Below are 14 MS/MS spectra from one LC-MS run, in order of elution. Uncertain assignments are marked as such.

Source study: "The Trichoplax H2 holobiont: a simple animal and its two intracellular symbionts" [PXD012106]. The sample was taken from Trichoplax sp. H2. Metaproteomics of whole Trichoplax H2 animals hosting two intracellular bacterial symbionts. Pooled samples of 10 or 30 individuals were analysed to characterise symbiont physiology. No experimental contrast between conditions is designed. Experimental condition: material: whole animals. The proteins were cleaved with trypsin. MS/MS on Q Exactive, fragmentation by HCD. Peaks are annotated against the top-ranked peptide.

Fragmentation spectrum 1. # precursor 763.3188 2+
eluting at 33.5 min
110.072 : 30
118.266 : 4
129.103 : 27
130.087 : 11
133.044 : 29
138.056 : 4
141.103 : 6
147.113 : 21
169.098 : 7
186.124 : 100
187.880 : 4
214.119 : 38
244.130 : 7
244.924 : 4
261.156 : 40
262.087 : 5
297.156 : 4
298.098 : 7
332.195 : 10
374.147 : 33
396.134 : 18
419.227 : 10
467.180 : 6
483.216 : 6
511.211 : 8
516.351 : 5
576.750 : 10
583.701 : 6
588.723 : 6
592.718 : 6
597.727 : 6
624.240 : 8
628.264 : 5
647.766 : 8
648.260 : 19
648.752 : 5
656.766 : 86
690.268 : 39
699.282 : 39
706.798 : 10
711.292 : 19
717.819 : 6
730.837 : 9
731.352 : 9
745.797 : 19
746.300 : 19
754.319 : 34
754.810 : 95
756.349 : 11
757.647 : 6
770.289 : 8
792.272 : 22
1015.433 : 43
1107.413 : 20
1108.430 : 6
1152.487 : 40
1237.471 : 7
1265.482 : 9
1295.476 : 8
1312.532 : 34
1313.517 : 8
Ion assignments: 147.113 = y1 +K, 261.156 = y2 +N, 332.195 = y3 +A, 419.227 = y4 +S, 756.349 = y7 +SVE[Cation:Na], 1015.433 = y10 +GSD, 1152.487 = y11 +H, 576.750 = y11^2, 1312.532 = y12 +C[Carbamidomethyl], 656.766 = y12^2, 214.119 = b2 +NV, 374.147 = b3 +C[Carbamidomethyl], 511.211 = b4 +H, 770.289 = b7 +GSD, 1107.413 = b10 +SVE[Cation:Na], 597.727 = b11^2 +S, 1265.482 = b12 +A, 690.268 = b13^2 +N, 129.103 = y1-H2O, 130.087 = y1-NH3, 244.130 = y2-NH3, 647.766 = y12-H2O^2, 648.260 = y12-NH3^2, 588.723 = b11-H2O^2, 624.240 = b12-H2O^2, 186.124 = a2, 483.216 = a4, 754.319 = prec-H2O^2, 754.810 = prec-NH3^2, 298.098 = internal C[Carbamidomethyl]H, 110.072 = immonium H, 133.044 = immonium C(cam)
Best match: NVC[Carbamidomethyl]HGSDSVESANK with a sodium ion in place of a proton (+21.982 Da) (unlocalised)
ID confidence: highly likely, 90%
Competing matches: none close

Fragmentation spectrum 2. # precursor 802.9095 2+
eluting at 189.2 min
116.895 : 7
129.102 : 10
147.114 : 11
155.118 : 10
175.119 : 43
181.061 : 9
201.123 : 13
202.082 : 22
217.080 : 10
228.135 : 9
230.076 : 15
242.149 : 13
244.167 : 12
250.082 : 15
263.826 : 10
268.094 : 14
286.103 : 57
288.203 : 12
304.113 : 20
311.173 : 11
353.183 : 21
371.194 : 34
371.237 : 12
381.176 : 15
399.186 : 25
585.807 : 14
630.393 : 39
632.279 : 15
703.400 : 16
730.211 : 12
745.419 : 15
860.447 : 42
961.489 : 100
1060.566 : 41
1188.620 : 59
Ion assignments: 175.119 = y1 +R, 288.203 = y2 +L, 630.393 = y6, 745.419 = y7 +D, 860.447 = y8 +N[Deamidated], 961.489 = y9 +T, 1060.566 = y10 +V, 1188.620 = y11 +Q, 217.080 = b2 +ES, 304.113 = b3 +S, 585.807 = y11-H2O^2, 286.103 = b3-H2O, 399.186 = b4-H2O, 201.123 = internal SI, 228.135 = internal QV, 242.149 = internal IQ
Best match: ESSIQVTN[Deamidated]DGATILR
ID confidence: almost certain, 99%
Competing matches: none close

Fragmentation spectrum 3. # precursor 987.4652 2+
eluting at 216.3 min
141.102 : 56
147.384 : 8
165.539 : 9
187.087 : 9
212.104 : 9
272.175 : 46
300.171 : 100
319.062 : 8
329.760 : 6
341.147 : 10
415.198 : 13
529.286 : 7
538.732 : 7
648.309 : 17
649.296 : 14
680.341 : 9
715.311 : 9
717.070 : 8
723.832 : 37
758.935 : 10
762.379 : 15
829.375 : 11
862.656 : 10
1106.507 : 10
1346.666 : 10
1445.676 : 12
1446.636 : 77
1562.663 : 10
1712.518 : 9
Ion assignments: 649.296 = y6, 762.379 = y7 +I, 1106.507 = y10 +TNE, 1446.636 = y13 +PNE, 723.832 = y13^2, 300.171 = b2 +IW, 715.311 = y13-NH3^2, 829.375 = y15-NH3^2, 272.175 = a2, 212.104 = internal PN, 341.147 = internal PNE, 415.198 = internal WLD
Best match: IWLDPNETNEISN[Deamidated]ANSR
ID confidence: about even, 60%
Competing matches: IWLDPNETNEISNAN[Deamidated]SR (less likely, 20%)
The peaks do not settle the modification site.

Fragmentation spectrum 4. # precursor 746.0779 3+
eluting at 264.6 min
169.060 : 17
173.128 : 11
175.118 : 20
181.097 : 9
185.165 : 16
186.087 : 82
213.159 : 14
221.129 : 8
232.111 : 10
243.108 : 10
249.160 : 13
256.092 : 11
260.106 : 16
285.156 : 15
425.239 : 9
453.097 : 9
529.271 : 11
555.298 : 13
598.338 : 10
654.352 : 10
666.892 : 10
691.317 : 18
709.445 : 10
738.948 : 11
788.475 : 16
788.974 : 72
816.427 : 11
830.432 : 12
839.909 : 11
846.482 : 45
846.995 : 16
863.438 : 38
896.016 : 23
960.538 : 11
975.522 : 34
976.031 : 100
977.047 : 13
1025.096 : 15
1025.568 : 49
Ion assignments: none
Best match: unassigned

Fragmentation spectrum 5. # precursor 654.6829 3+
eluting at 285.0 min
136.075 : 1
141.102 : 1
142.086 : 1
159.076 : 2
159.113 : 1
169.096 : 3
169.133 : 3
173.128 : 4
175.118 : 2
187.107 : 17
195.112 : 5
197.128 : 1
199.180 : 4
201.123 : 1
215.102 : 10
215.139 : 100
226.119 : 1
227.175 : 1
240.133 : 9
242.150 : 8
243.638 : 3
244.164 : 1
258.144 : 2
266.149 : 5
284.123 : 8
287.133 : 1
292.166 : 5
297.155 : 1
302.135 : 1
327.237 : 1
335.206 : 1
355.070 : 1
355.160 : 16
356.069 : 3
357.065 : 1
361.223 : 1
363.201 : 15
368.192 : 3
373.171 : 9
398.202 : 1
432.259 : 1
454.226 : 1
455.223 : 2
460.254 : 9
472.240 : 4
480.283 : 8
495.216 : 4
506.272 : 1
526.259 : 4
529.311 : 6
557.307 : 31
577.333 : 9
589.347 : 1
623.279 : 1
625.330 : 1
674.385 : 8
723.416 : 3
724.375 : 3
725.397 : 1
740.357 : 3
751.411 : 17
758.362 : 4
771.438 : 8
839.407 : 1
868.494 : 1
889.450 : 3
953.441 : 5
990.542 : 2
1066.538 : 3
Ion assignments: 215.139 = y2 +PV, 480.283 = y5 +PPA, 577.333 = y6 +P, 674.385 = y7 +P, 771.438 = y8 +P, 868.494 = y9 +P, 215.102 = b2 +DV, 302.135 = b3 +S, 373.171 = b4 +A, 472.240 = b5 +V, 758.362 = b9, 197.128 = y2-H2O, 284.123 = b3-H2O, 355.160 = b4-H2O, 454.226 = b5-H2O, 740.357 = b9-H2O, 187.107 = a2, 141.102 = internal AP-CO, 159.076 = internal SA, 169.096 = internal AP, 195.112 = internal PP, 226.119 = internal GAP, 240.133 = internal APA, 258.144 = internal VSA, 266.149 = internal APP, 287.133 = internal SAGA, 292.166 = internal PPP, 297.155 = internal AGAP, 363.201 = internal APPP, 460.254 = internal PPPPA, 557.307 = internal PPPPPA
Best match: DVSAVSAGAPAAPPPPPPPAPV
ID confidence: almost certain, 99%
Competing matches: none close

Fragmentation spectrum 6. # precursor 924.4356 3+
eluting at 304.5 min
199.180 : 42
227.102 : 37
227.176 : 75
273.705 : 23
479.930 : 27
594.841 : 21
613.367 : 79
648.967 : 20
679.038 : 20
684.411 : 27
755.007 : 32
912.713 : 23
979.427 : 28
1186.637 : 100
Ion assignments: 613.367 = y5, 684.411 = y6 +A, 1186.637 = y10
Best match: EGIEASDTTNTFC[Carbamidomethyl]GTPEYLAPEVLR picked at isotope +1
ID confidence: about even, 60%
Competing matches: none close

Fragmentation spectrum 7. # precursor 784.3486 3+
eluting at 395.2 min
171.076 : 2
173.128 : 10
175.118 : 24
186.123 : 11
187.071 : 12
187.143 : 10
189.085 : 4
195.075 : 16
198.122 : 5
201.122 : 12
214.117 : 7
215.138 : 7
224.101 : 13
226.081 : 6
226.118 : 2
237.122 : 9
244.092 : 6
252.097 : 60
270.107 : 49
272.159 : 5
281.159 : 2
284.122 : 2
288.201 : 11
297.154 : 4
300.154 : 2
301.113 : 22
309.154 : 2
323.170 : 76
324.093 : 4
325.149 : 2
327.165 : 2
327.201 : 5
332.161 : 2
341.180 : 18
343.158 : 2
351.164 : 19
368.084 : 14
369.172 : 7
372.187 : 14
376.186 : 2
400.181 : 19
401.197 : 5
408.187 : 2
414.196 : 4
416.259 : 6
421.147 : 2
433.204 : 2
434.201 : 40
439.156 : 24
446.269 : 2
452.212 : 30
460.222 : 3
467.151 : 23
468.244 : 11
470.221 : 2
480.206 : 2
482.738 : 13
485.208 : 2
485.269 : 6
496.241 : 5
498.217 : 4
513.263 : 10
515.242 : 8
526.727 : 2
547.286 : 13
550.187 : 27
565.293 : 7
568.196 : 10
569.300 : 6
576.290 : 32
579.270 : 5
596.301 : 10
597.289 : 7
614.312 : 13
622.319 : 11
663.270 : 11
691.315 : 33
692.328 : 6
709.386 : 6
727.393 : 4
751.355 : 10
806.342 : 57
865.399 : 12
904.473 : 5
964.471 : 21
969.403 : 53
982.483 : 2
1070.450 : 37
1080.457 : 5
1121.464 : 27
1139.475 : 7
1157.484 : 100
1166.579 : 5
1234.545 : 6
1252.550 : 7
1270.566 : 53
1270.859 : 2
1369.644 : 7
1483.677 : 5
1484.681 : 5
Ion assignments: none
Best match: unidentified

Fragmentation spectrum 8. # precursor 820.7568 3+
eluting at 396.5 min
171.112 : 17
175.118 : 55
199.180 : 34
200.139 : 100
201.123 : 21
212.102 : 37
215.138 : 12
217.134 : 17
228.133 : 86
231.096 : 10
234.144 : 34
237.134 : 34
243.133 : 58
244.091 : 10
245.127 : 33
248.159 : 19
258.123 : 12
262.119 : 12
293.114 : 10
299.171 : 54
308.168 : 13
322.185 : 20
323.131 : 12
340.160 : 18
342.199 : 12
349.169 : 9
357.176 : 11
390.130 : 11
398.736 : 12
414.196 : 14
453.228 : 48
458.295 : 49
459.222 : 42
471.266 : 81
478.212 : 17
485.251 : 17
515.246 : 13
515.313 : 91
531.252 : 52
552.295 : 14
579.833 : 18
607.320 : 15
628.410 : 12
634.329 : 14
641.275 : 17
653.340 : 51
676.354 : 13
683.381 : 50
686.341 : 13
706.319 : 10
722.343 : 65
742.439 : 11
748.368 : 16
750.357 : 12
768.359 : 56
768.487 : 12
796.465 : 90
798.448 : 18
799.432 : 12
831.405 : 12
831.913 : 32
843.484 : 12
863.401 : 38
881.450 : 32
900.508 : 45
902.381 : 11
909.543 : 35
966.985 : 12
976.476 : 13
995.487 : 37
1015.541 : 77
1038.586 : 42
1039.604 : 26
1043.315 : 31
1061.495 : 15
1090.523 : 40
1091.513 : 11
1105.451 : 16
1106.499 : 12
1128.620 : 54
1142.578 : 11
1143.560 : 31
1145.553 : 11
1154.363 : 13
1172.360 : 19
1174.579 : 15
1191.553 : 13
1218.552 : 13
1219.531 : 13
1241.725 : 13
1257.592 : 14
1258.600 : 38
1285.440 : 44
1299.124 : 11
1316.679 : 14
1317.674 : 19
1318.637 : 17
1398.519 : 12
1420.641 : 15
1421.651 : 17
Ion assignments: 175.118 = y1 +R, 322.185 = y2 +F, 453.228 = y3 +M, 552.295 = y4 +V, 653.340 = y5 +T, 768.359 = y6 +D, 881.450 = y7 +L, 995.487 = y8 +N, 1142.578 = y9 +F, 1257.592 = y10 +D, 1420.641 = y11 +Y, 683.381 = b7, 342.199 = b7^2, 796.465 = b8 +I, 398.736 = b8^2, 909.543 = b9 +I, 1038.586 = b10 +E, 1316.679 = b12 +YD, 750.357 = y6-H2O, 357.176 = internal PTTG, 1258.600 = y10+i, 1317.674 = b12+i, 1421.651 = y11+i
Best match: VRAPTTGIIEYDFNLDTVMFR picked at isotope +2
ID confidence: almost certain, 99%
Competing matches: none close

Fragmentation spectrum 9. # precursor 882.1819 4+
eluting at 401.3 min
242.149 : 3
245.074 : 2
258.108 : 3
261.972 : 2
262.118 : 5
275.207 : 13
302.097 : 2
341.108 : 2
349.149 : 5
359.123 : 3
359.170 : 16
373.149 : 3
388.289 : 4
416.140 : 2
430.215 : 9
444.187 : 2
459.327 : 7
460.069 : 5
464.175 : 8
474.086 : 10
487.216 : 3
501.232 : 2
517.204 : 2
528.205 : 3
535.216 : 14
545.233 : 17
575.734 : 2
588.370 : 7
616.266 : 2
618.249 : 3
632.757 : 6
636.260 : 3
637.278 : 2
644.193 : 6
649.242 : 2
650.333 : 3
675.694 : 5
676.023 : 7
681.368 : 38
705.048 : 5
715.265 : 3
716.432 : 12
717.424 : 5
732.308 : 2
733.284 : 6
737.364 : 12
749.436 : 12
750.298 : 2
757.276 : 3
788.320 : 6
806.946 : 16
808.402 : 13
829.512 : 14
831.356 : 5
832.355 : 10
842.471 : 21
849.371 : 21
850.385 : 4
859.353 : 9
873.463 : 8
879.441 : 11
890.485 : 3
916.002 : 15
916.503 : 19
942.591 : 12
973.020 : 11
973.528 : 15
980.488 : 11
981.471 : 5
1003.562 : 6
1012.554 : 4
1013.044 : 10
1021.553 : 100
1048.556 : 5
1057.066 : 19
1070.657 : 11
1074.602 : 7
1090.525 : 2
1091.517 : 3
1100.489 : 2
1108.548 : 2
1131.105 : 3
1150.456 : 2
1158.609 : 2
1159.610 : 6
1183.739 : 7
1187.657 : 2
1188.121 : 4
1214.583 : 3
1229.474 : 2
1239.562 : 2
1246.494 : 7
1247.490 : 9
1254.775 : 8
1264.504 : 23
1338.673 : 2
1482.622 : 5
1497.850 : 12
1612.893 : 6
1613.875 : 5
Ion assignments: 275.207 = y2 +KK, 388.289 = y3 +I, 459.327 = y4 +A, 588.370 = y5 +E, 716.432 = y6 +Q, 829.512 = y7 +L, 942.591 = y8 +L, 1070.657 = y9 +Q, 1183.739 = y10 +L, 1254.775 = y11 +A, 1497.850 = y14 +GGE, 749.436 = y14^2, 1612.893 = y15 +D, 806.946 = y15^2, 842.471 = y16^2 +A, 916.002 = y17^2 +F, 973.020 = y18^2 +N, 1021.553 = y19^2 +P, 681.368 = y19^3, 1057.066 = y20^2 +A, 705.048 = y20^3, 349.149 = b3 +YGQ, 464.175 = b4 +D, 535.216 = b5 +A, 636.260 = b6 +T, 750.298 = b7 +N, 849.371 = b8 +V, 1150.456 = b11 +GDE, 1264.504 = b13 +GG, 1482.622 = b15 +FA, 1012.554 = y19-H2O^2, 1013.044 = y19-NH3^2, 1048.556 = y20-NH3^2, 517.204 = b5-H2O, 618.249 = b6-H2O, 733.284 = b7-NH3, 831.356 = b8-H2O, 832.355 = b8-NH3, 1246.494 = b13-H2O, 1247.490 = b13-NH3, 242.149 = internal LQ, 245.074 = internal DE, 258.108 = internal QE, 262.118 = internal NF, 302.097 = internal GDE, 359.170 = internal PNF, 545.233 = internal PNFAD, 916.503 = y17^2+i, 973.528 = y18^2+i
Best match: YGQDATNVGDEGGFAPNFADGGEALQLLQEAIKK picked at isotope +2
ID confidence: almost certain, 99%
Competing matches: none close

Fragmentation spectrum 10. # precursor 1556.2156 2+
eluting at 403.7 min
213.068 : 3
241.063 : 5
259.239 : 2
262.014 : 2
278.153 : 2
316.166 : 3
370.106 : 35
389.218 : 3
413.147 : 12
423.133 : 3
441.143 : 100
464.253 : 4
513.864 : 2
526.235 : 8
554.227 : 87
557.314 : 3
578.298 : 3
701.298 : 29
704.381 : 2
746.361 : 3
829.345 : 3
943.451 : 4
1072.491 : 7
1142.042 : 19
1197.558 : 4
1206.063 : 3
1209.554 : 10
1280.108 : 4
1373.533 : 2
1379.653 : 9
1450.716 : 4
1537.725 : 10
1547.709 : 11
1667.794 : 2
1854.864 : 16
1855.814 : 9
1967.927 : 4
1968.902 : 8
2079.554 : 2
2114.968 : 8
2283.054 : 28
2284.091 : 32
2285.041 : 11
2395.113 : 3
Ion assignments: 278.153 = y2 +MK, 464.253 = y4 +SV, 578.298 = y5 +N, 943.451 = y8 +TTY, 1072.491 = y9 +E, 1209.554 = y10 +H, 1379.653 = y12 +GI, 1450.716 = y13 +A, 1537.725 = y14 +S, 1854.864 = y17 +GME, 1967.927 = y18 +L, 2114.968 = y19 +F, 2283.054 = y21 +PA, 1142.042 = y21^2, 1206.063 = y22^2 +Q, 241.063 = b2 +C[Pyro-carbamidomethyl]P, 370.106 = b3 +E, 441.143 = b4 +A, 554.227 = b5 +L, 701.298 = b6 +F, 829.345 = b7 +Q, 1197.558 = y22-NH3^2, 423.133 = b4-H2O, 213.068 = a2, 413.147 = a4, 526.235 = a5, 1547.709 = prec-NH3^2, 316.166 = internal PAF, 389.218 = internal LFQ
Best match: C[Pyro-carbamidomethyl]PEALFQPAFLGMESAGIHETTYNSVMK
ID confidence: more likely than not, 75%
Competing matches: none close

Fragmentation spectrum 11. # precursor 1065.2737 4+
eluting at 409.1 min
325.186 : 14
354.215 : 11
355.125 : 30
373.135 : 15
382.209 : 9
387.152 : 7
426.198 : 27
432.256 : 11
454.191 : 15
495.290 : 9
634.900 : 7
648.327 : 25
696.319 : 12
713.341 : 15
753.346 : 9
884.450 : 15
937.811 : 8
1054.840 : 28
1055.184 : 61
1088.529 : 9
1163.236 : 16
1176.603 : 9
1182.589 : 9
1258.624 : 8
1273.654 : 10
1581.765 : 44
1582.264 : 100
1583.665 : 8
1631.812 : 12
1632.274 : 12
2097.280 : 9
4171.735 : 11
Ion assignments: 432.256 = y4, 648.327 = y6 +TD, 884.450 = y8 +HV, 1581.765 = y29^2, 1054.840 = y29^3, 373.135 = b3 +EEN, 713.341 = b6 +VQL, 355.125 = b3-H2O, 454.191 = b4-H2O, 696.319 = b6-NH3, 753.346 = b7-NH3, 325.186 = internal PQV, 382.209 = internal GPQV, 1582.264 = y29^2+i
Best match: EENVQLGPQVPEGENVFGVAHIFASFNDTFVHVTDLSGR picked at isotope +2
ID confidence: about even, 55%
Competing matches: none close

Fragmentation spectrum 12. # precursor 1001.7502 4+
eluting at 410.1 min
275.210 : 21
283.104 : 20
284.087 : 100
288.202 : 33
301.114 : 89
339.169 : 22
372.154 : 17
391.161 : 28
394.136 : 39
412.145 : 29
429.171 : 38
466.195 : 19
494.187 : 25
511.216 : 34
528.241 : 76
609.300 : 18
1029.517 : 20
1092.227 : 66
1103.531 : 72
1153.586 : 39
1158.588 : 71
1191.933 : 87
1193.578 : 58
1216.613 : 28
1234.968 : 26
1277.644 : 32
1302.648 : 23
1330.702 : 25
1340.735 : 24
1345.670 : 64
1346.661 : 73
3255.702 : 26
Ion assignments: 275.210 = y2 +KK, 1103.531 = y9, 1216.613 = y10 +I, 1345.670 = y11 +E, 1158.588 = y30^3, 301.114 = b3 +GNE, 429.171 = b4 +Q, 528.241 = b5 +V, 283.104 = b3-H2O, 284.087 = b3-NH3, 412.145 = b4-NH3, 511.216 = b5-NH3
Best match: GNEQVAESTLQQLIDKINEEMATLEINDDNEQIKK picked at isotope +3
ID confidence: about even, 50%
Competing matches: GNEQVAESTLQQLIDKIN[Deamidated]EEMATLEINDDNEQIKK picked at isotope +2 (less likely, 5%)
The extra dalton could be deamidation or an isotope peak.

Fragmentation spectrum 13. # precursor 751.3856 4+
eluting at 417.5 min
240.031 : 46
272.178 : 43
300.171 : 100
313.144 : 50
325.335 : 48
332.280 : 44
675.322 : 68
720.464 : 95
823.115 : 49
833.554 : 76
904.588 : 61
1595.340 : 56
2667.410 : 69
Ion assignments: 720.464 = y6, 833.554 = y7 +L, 904.588 = y8 +A, 300.171 = b2 +IW, 675.322 = b12^2, 272.178 = a2
Best match: IWVLADHDGDNLLDDEEFALALYLIK picked at isotope +1
ID confidence: about even, 60%
Competing matches: none close

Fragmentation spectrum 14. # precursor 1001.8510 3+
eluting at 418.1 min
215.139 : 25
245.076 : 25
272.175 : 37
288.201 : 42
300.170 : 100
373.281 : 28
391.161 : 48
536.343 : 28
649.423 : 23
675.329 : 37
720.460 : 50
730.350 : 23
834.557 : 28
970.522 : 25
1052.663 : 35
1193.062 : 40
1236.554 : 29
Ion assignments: 373.281 = y3 +LIK, 536.343 = y4 +Y, 649.423 = y5 +L, 720.460 = y6 +A, 300.170 = b2 +IW, 1236.554 = b11, 675.329 = b12^2 +L, 272.175 = a2, 245.076 = internal DE
Best match: IWVLADHDGDNLLDDEEFALALYLIK picked at isotope +2
ID confidence: highly likely, 90%
Competing matches: none close